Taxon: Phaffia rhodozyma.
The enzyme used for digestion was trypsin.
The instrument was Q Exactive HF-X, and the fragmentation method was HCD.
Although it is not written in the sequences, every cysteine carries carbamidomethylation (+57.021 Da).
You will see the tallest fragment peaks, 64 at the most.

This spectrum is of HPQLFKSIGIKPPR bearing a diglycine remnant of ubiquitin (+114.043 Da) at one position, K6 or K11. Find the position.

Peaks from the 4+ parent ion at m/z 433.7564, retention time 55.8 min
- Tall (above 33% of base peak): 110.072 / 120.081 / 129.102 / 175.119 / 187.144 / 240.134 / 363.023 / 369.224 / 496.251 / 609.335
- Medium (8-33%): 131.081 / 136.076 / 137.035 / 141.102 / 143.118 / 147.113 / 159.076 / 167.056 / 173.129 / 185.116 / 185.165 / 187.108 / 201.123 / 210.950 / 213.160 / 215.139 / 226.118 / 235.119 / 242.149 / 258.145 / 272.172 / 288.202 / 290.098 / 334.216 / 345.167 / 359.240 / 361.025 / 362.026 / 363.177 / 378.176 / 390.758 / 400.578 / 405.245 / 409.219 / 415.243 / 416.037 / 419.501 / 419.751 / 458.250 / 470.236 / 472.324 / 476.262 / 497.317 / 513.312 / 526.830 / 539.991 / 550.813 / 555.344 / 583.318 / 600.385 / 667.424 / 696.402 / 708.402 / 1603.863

Putting the modification on K6 matches y6 2+ at 334.216, y4 at 497.317 and y6 at 667.424; putting it on K11 does not. The position is K6, as in HPQLFK[+114.0429]SIGIKPPR.

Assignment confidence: firm
Explained peaks: 175.119 (y1); 272.172 (y2); 369.224 (y3); 185.116 (y3 2+); 497.317 (y4); 667.424 (y6); 334.216 (y6 2+); 390.758 (y7 2+); 555.344 (y9 2+); 235.119 (b2); 363.177 (b3); 476.262 (b4); 345.167 (b3-H2O); 458.250 (b4-H2O); 110.072 (imm. H); 120.081 (imm. F)
Looks chimeric with: ASVLSSFR, 2+, precursor 433.74. Ions: 159.076 (b2); 258.145 (b3); 409.219 (y3); 496.251 (y4); 609.335 (y5); 708.402 (y6)